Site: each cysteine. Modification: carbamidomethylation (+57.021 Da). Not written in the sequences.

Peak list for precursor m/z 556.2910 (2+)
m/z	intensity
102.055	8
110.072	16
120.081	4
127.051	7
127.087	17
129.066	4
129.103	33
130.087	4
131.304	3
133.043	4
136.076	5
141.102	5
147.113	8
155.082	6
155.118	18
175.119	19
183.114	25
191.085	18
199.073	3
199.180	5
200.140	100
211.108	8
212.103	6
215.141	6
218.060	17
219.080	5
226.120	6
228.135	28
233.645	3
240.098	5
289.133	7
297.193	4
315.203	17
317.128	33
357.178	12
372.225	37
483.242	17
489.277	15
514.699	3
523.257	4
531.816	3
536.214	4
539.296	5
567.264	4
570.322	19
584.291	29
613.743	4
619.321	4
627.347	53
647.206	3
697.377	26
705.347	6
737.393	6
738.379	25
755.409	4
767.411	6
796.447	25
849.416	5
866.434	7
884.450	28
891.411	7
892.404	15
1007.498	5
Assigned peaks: 147.11 (y_1 +K); 315.20 (y_3 +PA); 372.23 (y_4 +G); 570.32 (y_6 +PT); 627.35 (y_7 +G); 755.41 (y_8 +Q); 884.45 (y_9 +E); 228.14 (b_2 +NL); 357.18 (b_3 +E); 129.10 (y_1-H2O); 130.09 (y_1-NH3); 297.19 (y_3-H2O); 737.39 (y_8-H2O); 738.38 (y_8-NH3); 866.43 (y_9-H2O); 211.11 (b_2-NH3); 200.14 (a_2); 127.09 (internal GP-CO); 155.08 (internal GP); 226.12 (internal GPA); 102.06 (imm. E)
Proposed sequence: NLEQGPTGPAK
Estimated probability: 0.99
Modifications: none | Theoretical neutral mass: 1110.5669 Da | Mass error: +0.5 ppm | Share of listed intensity explained: 51% | Backbone bonds with an ion: 7 of 10 | Protein match: FK506-binding protein 4 (fkr-4, Q7SCN0) | Residues: 337-347 | Protein's organism: Neurospora crassa | Residues the ladder does not order: N1-L2, P6-T7, P9-A10

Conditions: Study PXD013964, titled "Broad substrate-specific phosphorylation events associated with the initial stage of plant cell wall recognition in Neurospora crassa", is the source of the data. The sample was prepared from Neurospora crassa. Sample conditions: strain: FGSC 2489; genotype: wild type; medium: Vogel's salts, pre-grown on 2% sucrose; treatment: D-xylose; dose: 2 mM; time: 2 minute. Proteins were proteolysed with trypsin. MS used: Q Exactive.